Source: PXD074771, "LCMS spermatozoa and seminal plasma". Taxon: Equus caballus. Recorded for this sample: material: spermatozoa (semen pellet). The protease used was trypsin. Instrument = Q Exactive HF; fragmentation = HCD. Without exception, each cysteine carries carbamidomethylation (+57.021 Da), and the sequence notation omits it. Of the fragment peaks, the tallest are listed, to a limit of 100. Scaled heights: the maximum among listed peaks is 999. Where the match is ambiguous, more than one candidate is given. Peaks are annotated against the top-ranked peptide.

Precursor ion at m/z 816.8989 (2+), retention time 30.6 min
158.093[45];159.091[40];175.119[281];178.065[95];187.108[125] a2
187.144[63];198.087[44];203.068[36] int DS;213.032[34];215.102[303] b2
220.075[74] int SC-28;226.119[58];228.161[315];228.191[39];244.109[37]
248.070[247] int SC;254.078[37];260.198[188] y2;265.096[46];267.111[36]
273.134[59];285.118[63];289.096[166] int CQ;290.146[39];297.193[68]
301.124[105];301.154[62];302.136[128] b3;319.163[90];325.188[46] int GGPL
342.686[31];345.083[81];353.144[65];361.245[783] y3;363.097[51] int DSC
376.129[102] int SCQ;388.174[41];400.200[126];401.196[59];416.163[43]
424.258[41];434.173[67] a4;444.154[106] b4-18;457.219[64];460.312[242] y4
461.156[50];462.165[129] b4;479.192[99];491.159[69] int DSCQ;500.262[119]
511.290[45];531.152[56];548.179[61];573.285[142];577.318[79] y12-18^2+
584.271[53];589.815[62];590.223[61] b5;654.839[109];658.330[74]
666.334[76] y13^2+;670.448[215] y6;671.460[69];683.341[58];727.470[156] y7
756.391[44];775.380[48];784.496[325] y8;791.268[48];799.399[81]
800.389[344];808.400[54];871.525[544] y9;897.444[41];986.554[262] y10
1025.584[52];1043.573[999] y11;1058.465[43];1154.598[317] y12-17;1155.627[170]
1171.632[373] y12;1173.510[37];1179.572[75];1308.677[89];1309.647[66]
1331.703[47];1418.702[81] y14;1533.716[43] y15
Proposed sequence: VDSCQGDSGGPLVTLK
Certainty: almost certain
Modifications: only the fixed ones
Chemical formula: C67H113N19O26S
Intensity explained: 59%
Bonds covered: 13 of 15
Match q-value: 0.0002
Protein: Transmembrane protease serine 2 (TMPRSS2, A0A3Q2KVY5)
Residues: 392-407